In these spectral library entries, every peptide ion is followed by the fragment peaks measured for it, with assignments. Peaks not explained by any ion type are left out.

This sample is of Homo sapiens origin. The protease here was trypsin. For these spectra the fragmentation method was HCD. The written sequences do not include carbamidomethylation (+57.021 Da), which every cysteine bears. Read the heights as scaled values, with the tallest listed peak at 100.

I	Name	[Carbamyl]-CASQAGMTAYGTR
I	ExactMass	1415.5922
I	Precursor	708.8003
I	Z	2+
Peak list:
(101.071, 20)(immonium Q) (104.053, 28)(immonium M) (133.043, 64)(immonium C(cam))
(136.076, 23)(immonium Y) (158.093, 10)(y1-NH3) (175.119, 55)(y1)
(176.049, 56)(a1) (204.044, 100)(b1) (275.080, 65)(b2)
(333.189, 8)(y3) (344.104, 22)(b3-H2O) (362.114, 9)(b3)
(490.171, 8)(b4) (496.249, 25)(y4) (561.207, 26)(b5)
(668.333, 26)(y6) (856.399, 53)(y8) (927.430, 32)(y9)
(1055.489, 22)(y10)
Assignment confidence: firm

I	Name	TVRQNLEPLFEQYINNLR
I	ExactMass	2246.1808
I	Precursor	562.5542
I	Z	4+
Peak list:
(101.071, 11)(immonium Q) (102.055, 25)(immonium E) (120.081, 48)(immonium F)
(136.076, 59)(immonium Y) (173.129, 16)(a2) (175.119, 12)(y1)
(183.150, 35)(int. PL-CO) (201.124, 6)(b2) (211.145, 29)(int. PL)
(228.135, 4)(int. NL) (229.094, 5)(int. NN) (249.124, 5)(int. FE-CO)
(277.119, 15)(int. FE) (288.203, 7)(y2) (300.167, 6)(b5²⁺)
(342.178, 6)(int. INN) (348.196, 5)(b6-NH3²⁺) (356.709, 7)(b6²⁺)
(358.213, 10)(int. PLF) (402.245, 12)(y3) (405.178, 9)(int. FEQ)
(421.230, 5)(b7²⁺) (469.757, 18)(b8²⁺) (487.255, 16)(int. EPLF)
(499.262, 11)(y4-NH3) (516.289, 100)(y4) (526.298, 5)(b9²⁺)
(582.301, 4)(b5-NH3) (599.327, 47)(b5) (612.350, 5)(y5-NH3)
(615.313, 13)(int. PLFEQ) (629.373, 67)(y5) (684.415, 14)(a6)
(703.876, 11)(y11²⁺) (712.410, 34)(b6) (778.377, 7)(int. PLFEQY)
(792.437, 49)(y6) (813.458, 11)(a7) (841.453, 68)(b7)
(903.469, 10)(y7-NH3) (920.494, 23)(y7) (1023.602, 7)(a9)
(1032.516, 6)(y8-NH3) (1049.539, 18)(y8) (1051.591, 22)(b9)
(1179.581, 4)(y9-NH3) (1196.608, 30)(y9) (1309.691, 8)(y10)
(1327.703, 4)(b11)
Assignment confidence: firm

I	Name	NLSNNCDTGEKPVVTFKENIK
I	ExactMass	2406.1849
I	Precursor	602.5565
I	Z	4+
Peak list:
(120.081, 12)(immonium F) (129.102, 44)(y1-H2O) (130.087, 7)(y1-NH3)
(147.113, 13)(y1) (169.133, 9)(int. PV-CO) (197.129, 8)(int. PV)
(200.139, 100)(a2) (202.083, 13)(int. SN) (211.108, 6)(b2-NH3)
(228.134, 26)(b2) (440.258, 6)(y7²⁺) (503.287, 6)(y4)
(530.637, 9)(y14³⁺) (587.844, 11)(y10²⁺) (588.348, 12)(y10²⁺ 13C)
(660.339, 11)(y17³⁺) (698.341, 6)(y18³⁺) (698.678, 9)(y18³⁺ 13C)
(727.360, 18)(y19³⁺) (744.924, 9)(y13²⁺) (778.448, 6)(y6)
(795.451, 11)(y14²⁺) (852.962, 11)(y15²⁺) (853.461, 15)(y15²⁺ 13C)
(879.493, 15)(y7) (932.982, 10)(y16²⁺) (978.564, 7)(y8)
(989.998, 8)(y17²⁺) (990.502, 13)(y17²⁺ 13C) (1174.684, 13)(y10)
Assignment confidence: firm

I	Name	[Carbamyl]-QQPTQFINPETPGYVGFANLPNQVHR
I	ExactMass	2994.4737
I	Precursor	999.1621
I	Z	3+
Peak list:
(212.103, 7)(int. NP) (227.102, 7)(int. PE) (283.103, 25)(b2-NH3)
(300.129, 41)(b2) (309.155, 24)(int. QPT-H2O) (312.177, 20)(y2)
(318.144, 9)(int. PGY) (327.165, 42)(int. QPT) (375.703, 9)(y6²⁺)
(389.218, 7)(int. QFI) (417.212, 8)(int. PGYV) (442.192, 11)(int. NPET)
(446.238, 9)(int. FANL) (474.233, 35)(int. PTQF) (481.201, 7)(b4-NH3)
(587.318, 25)(int. PTQFI) (609.260, 7)(b5-NH3) (626.829, 12)(y11²⁺)
(676.362, 7)(y12²⁺) (701.359, 37)(int. PTQFIN) (750.398, 100)(y6)
(756.328, 17)(b6-NH3) (773.355, 25)(b6) (834.931, 67)(y15²⁺)
(863.481, 17)(y7) (885.455, 26)(y16²⁺) (899.457, 12)(y24³⁺)
(977.524, 29)(y8) (989.504, 8)(y18-H2O²⁺) (989.997, 14)(y18-NH3²⁺)
(1047.015, 14)(y19-NH3²⁺) (1048.561, 25)(y9) (1055.525, 57)(y19²⁺)
(1112.066, 24)(y20²⁺) (1185.604, 24)(y21²⁺) (1195.628, 11)(y10)
(1241.126, 7)(y22-NH3²⁺) (1252.652, 57)(y11) (1340.175, 13)(y24-NH3²⁺)
(1348.677, 46)(y24²⁺) (1351.720, 19)(y12) (1668.859, 65)(y15)
(1769.901, 11)(y16) (1996.006, 19)(y18)
Assignment confidence: firm

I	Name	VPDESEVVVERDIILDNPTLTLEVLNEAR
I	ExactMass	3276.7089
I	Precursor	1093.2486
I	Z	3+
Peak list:
(169.134, 12)(a2) (197.129, 8)(b2) (213.087, 16)(int. PD)
(246.156, 16)(y2) (342.130, 22)(int. PDE) (441.199, 12)(b4)
(489.242, 18)(y4) (558.204, 15)(int. PDESE) (602.326, 25)(y5)
(639.264, 9)(b6-H2O) (657.273, 28)(b6) (677.828, 17)(b12²⁺)
(678.386, 17)(y12²⁺) (701.395, 34)(y6) (728.345, 8)(a7)
(734.371, 21)(b13²⁺) (756.342, 22)(b7) (790.911, 9)(b14²⁺)
(791.414, 12)(b14²⁺ 13C) (830.437, 58)(y7) (855.416, 15)(b8)
(904.969, 15)(b16²⁺) (905.469, 22)(b16²⁺ 13C) (943.522, 52)(y8)
(961.987, 10)(b17²⁺) (962.492, 15)(b17²⁺ 13C) (1044.569, 100)(y9)
(1052.536, 8)(b19-NH3²⁺) (1157.654, 42)(y10) (1212.163, 9)(y21²⁺)
(1212.661, 25)(y21²⁺ 13C) (1258.701, 26)(y11) (1261.698, 19)(y22²⁺)
(1311.233, 10)(y23²⁺) (1311.735, 19)(y23²⁺ 13C) (1354.653, 7)(b12)
(1355.759, 63)(y12) (1419.270, 9)(y25²⁺) (1419.769, 23)(y25²⁺ 13C)
(1467.735, 12)(b13) (1469.797, 25)(y13) (1541.306, 9)(y27²⁺)
(1541.804, 23)(y27²⁺ 13C) (1580.821, 12)(b14) (1581.821, 16)(b14 13C)
(1584.827, 14)(y14) (1697.919, 8)(y15) (1808.941, 8)(b16)
Assignment confidence: firm

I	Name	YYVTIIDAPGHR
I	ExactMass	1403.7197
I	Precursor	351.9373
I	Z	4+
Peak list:
(110.072, 21)(immonium H) (112.088, 4)(immonium R-NH3) (136.076, 56)(immonium Y)
(158.093, 23)(y1-NH3) (159.077, 30)(int. DA-CO) (167.093, 25)(int. GH-CO)
(175.119, 40)(y1) (183.113, 7)(int. VT-H2O) (187.072, 7)(int. DA)
(195.088, 100)(int. GH) (201.124, 22)(int. VT) (229.119, 25)(int. ID)
(233.630, 83)(y4²⁺) (269.149, 11)(y5²⁺) (295.152, 11)(y2-NH3)
(299.140, 57)(a2) (312.178, 9)(y2) (327.135, 46)(b2)
(346.177, 13)(int. YVT-H2O) (364.187, 5)(int. YVT) (369.200, 38)(y3)
(426.203, 9)(b3) (449.228, 7)(y4-NH3) (466.253, 74)(y4)
(509.240, 14)(b4-H2O) (527.251, 7)(b4) (537.290, 27)(y5)
(652.318, 28)(y6)
Assignment confidence: firm